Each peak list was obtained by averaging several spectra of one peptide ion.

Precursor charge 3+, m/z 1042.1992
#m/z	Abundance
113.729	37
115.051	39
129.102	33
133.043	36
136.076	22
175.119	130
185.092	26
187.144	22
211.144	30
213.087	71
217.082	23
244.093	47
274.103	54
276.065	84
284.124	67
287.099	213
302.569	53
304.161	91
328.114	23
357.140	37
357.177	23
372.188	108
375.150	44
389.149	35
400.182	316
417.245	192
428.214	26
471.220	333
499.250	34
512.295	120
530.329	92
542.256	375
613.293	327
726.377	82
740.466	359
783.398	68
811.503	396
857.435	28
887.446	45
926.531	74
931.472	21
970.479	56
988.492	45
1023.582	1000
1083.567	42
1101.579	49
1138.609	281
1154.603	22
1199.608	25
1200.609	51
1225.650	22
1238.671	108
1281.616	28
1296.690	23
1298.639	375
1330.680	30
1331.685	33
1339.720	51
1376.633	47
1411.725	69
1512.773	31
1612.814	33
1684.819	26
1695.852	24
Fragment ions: {"b1": 115.051, "imm C(cam)": 133.043, "y1": 175.119, "DP-28 internal": 185.092, "PI internal": 211.144, "DP internal": 213.087, "DT internal": 217.082, "TGD internal": 274.103, "C[Carbamidomethyl]D internal": 276.065, "PDA internal": 284.124, "b3": 287.099, "y2": 304.161, "DPD internal": 328.114, "GDIA internal": 357.177, "a4": 372.188, "TTGD internal": 375.150, "LC[Carbamidomethyl]D internal": 389.149, "b4": 400.182, "y3": 417.245, "b5": 471.220, "y9^2+": 512.295, "y4": 530.329, "b6": 542.256, "b7": 613.293, "b8": 726.377, "y6": 740.466, "b9": 783.398, "y7": 811.503, "b18^2+": 857.435, "y8": 926.531, "y9": 1023.582, "y10": 1138.609, "b13": 1238.671, "y11-17": 1281.616, "y11": 1298.639, "b14": 1339.720, "y12": 1411.725, "y13": 1512.773, "b17": 1612.814, "y15": 1684.819, "b18-18": 1695.852}
Assignment: [Carbamyl]-AGDIAAAIGLKDVTTGDTLC[Carbamidomethyl]DPDAPIILER, probability 0.99
Molecular formula: C133H222N36O48S
Explained intensity: 88%
Residues whose order the peaks leave open: G2-D3, L10-V13, G16-D17, P25-I26

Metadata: Sample origin: Escherichia coli. Peptides were fragmented with HCD.